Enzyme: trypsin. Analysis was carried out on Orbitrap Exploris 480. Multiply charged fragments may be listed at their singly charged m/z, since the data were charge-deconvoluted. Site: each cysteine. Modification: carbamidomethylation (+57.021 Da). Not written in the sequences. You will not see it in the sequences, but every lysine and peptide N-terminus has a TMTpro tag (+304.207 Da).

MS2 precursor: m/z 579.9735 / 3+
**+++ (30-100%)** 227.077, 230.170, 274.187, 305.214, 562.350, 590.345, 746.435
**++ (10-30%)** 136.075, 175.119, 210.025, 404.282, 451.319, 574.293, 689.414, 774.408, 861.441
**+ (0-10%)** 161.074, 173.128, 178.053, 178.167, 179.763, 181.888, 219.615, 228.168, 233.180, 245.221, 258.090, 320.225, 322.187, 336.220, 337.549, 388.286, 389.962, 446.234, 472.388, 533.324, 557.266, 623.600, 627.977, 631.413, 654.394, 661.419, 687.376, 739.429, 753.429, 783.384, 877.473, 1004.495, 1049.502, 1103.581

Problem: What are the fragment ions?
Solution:
- 562.350: a3
- 746.435: b5
- 590.345: b3
- 274.187: y2
- 305.214: intact tag
- 574.293: y5
- 861.441: y8
- 404.282: b1
- 774.408: y7
- 175.119: y1
- 689.414: b4
- 687.376: y6
- 557.266: y5-NH3
- 661.419: a4
- 446.234: y4
- 1049.502: y10
- 533.324: b2
- 877.473: b6

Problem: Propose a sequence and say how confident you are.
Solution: VEGVGMSSIQGDVR [almost certain]

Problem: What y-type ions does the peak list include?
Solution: y1, y2, y4, y5, y6, y7, y8 and y10.